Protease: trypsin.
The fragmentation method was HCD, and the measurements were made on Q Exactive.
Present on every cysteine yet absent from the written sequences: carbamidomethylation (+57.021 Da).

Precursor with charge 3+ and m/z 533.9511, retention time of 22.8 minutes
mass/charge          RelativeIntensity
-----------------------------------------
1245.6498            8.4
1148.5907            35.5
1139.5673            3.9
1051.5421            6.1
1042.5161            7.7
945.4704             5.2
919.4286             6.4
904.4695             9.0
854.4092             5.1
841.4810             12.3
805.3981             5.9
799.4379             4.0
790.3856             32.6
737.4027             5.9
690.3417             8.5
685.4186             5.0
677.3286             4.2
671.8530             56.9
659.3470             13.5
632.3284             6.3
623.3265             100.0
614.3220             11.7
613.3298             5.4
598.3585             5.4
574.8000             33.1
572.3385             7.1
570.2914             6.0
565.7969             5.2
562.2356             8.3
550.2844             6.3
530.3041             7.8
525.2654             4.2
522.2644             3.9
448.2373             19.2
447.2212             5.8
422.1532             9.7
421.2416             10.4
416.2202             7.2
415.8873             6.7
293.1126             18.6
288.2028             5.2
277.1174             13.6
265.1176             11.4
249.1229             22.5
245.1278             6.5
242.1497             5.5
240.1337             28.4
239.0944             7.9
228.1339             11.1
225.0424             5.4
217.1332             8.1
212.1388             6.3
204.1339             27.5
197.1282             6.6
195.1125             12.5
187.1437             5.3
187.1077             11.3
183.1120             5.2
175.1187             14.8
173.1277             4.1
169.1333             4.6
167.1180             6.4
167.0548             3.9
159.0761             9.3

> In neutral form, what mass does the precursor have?
Take the m/z, subtract 1.00728, multiply what remains by 3, and you get 1598.831 Da.

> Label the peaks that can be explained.
204.1339: y(2)
447.2212: y(4)
690.3417: y(6)
904.4695: y(8)
1051.5421: y(9)
1148.5907: y(10)
574.8000: y(10)²⁺
1245.6498: y(11)
623.3265: y(11)²⁺
671.8530: y(12)²⁺
448.2373: y(12)³⁺
159.0761: b(2)
187.1077: y(2)-NH3
565.7969: y(10)-H2O²⁺
614.3220: y(11)-H2O²⁺
240.1337: b(3)-H2O
167.1180: internal-PP-CO
169.1333: internal-VP-CO
195.1125: internal-PP
197.1282: internal-VP
217.1332: internal-PF-CO
245.1278: internal-PF
249.1229: internal-FT

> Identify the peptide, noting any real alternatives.
GTVPPPFTLKDQDGK (0.99)